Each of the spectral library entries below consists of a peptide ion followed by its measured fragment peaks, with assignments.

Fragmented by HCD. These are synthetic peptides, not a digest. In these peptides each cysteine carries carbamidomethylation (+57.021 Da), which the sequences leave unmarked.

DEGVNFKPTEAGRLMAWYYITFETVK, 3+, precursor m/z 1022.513
[110.071,5]
[120.080,8] (immonium F)
[129.102,16] (y1-H2O)
[136.075,8] (immonium Y)
[147.112,14] (y1)
[147.412,5]
[147.426,10]
[175.118,6]
[218.149,5]
[227.174,5]
[243.115,10]
[245.076,7] (b2)
[246.180,5] (y2)
[262.118,5]
[272.170,8]
[302.098,21] (b3)
[332.162,11]
[347.226,11] (y3)
[360.155,5]
[360.192,5]
[373.168,7] (a4)
[401.167,15] (b4)
[485.308,15]
[515.208,7] (b5)
[662.275,12] (b6)
[711.862,6]
[712.364,11]
[724.384,8] (y6)
[797.320,5]
[845.416,5]
[859.418,6]
[883.431,5]
[887.452,9]
[889.113,10]
[916.441,6]
[922.472,9]
[932.122,5]
[932.445,11]
[941.144,11] (y24+++)
[941.488,32]
[951.466,5]
[952.445,9]
[957.432,9]
[960.122,6]
[974.999,6] (y16++)
[984.163,22] (y25+++)
[990.508,10]
[993.988,5]
[994.511,9]
[995.469,6]
[996.501,5]
[1000.523,9] (y8)
[1001.504,6]
[1003.490,5]
[1004.118,7]
[1004.501,10]
[1006.967,7]
[1008.514,6]
[1013.013,8]
[1013.498,11]
[1016.159,5]
[1016.492,25] (prec-H2O+++)
[1033.489,16] (b18++)
[1045.972,8]
[1074.005,9]
[1090.531,6]
[1096.550,5]
[1106.514,5] (b19-NH3++)
[1113.553,5]
[1115.021,15] (b19++)
[1130.065,10] (y19-NH3++)
[1138.574,100] (y19++)
[1163.596,5] (y9)
[1164.585,8]
[1171.563,6] (b20++)
[1172.061,13] (b20++ isotope)
[1173.578,5]
[1202.617,26] (y20++)
[1213.081,11] (b21-H2O++)
[1222.081,5] (b21++)
[1222.578,13] (b21++ isotope)
[1250.594,17]
[1266.065,6]
[1276.149,12] (y21++)
[1294.104,8]
[1304.653,5]
[1309.669,5]
[1317.670,5]
[1324.655,5] (y22-NH3++)
[1333.178,17] (y22++)
[1333.680,36] (y22++ isotope)
[1336.616,7]
[1360.651,7]
[1368.114,9]
[1387.655,6]
[1410.667,9] (b24++)
[1412.660,5]
[1421.723,8]
[1423.727,11]
[1552.746,8]
Est. probability: 0.90

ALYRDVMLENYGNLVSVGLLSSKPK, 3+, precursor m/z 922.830
[120.081,25]
[129.102,46] (y1-H2O)
[136.076,35] (immonium Y)
[147.113,16] (y1)
[147.426,10]
[155.081,17]
[175.119,25]
[178.220,11]
[187.107,20] (int(VS))
[201.123,18] (int(LS))
[227.102,14]
[228.133,10] (int(NL))
[243.134,11] (int(LE))
[244.164,18] (y2)
[343.208,11]
[346.142,11] (int(DVM))
[377.182,13]
[510.777,11]
[524.281,15]
[546.287,14] (b9++)
[557.843,10] (y11++)
[562.266,19]
[603.302,13] (b10++)
[617.337,28]
[659.407,13] (y6)
[684.833,22] (b11++)
[697.315,13]
[713.343,15] (b12++)
[716.405,15]
[718.387,12] (b6)
[766.898,12]
[770.363,25] (b13++)
[781.383,11]
[794.915,13]
[809.399,22]
[818.396,14] (b14-NH3++)
[823.929,27]
[826.909,100] (b14++)
[829.516,46] (y8)
[830.438,11]
[832.404,15] (b7-NH3)
[842.443,20]
[849.425,29] (b7)
[859.945,15]
[872.962,33]
[873.453,23]
[876.937,11]
[887.466,11]
[890.987,10]
[894.469,12] (y17-NH3++)
[895.471,25]
[901.448,15]
[903.784,21]
[905.434,18]
[907.990,18]
[911.449,18] (b16-NH3++)
[913.468,25]
[916.484,17]
[916.785,28]
[917.159,37] (prec-NH3+++)
[917.819,20]
[928.581,27] (y9)
[937.440,37]
[962.504,30] (b8)
[963.522,10]
[993.558,17]
[994.569,29]
[1007.548,14]
[1015.614,100] (y10)
[1016.442,16]
[1018.524,12]
[1028.527,14]
[1046.002,11]
[1053.518,10]
[1059.550,12]
[1089.589,12]
[1091.558,37] (b9)
[1105.034,10]
[1112.531,11]
[1114.681,70] (y11)
[1130.565,11]
[1131.582,10]
[1153.116,10]
[1154.102,12]
[1205.038,10]
[1205.596,22] (b10)
[1211.146,13]
[1230.572,10]
[1246.615,10]
[1284.643,16]
[1318.679,10]
[1322.743,61]
[1368.653,10] (b11)
[1393.619,11]
[1398.828,17] (y14)
[1425.696,10] (b12)
[1462.760,10]
[1540.729,11]
[1652.817,10] (b14)
[1659.917,10]
Est. probability: 0.99